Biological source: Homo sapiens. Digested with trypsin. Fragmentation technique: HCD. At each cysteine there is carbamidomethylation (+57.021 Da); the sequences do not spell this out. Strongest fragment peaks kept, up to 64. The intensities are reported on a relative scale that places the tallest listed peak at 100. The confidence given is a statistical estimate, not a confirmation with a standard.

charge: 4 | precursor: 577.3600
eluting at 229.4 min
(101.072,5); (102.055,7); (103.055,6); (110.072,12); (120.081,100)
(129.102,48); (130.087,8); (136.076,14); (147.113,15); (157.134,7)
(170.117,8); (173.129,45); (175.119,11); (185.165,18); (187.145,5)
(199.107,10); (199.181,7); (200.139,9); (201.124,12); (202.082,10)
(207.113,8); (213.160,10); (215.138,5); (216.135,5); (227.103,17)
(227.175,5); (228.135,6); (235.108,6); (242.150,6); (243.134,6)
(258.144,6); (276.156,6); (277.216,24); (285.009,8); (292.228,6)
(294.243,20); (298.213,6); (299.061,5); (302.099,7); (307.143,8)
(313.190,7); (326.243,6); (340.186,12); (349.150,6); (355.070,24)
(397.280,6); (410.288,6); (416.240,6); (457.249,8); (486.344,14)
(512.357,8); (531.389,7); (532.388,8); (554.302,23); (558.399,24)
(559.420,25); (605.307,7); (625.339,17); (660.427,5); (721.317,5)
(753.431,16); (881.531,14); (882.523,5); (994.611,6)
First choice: FSNLVLQALLVLLKKAPPQGR at M+1
Reliability: good, 90%
Also possible: -
Mods: none; Theoretical neutral mass: 2304.4046 Da; Intensity explained: 31%; Neutral mass: 2305.411 Da (M+1 peak); Residues whose order the peaks leave open: F1-S2, L4-L9, L10-L12, P18-G20
Peak annotations: 175.12 = y1, 457.25 = y4, 554.30 = y5, 625.34 = y6, 753.43 = y7, 881.53 = y8, 994.61 = y9, 660.43 = y12 2+, 235.11 = b2, 349.15 = b3, 207.11 = a2, 298.21 = int(ALL), 326.24 = int(LVL), 397.28 = int(ALLV), 101.07 = imm. Q, 120.08 = imm. F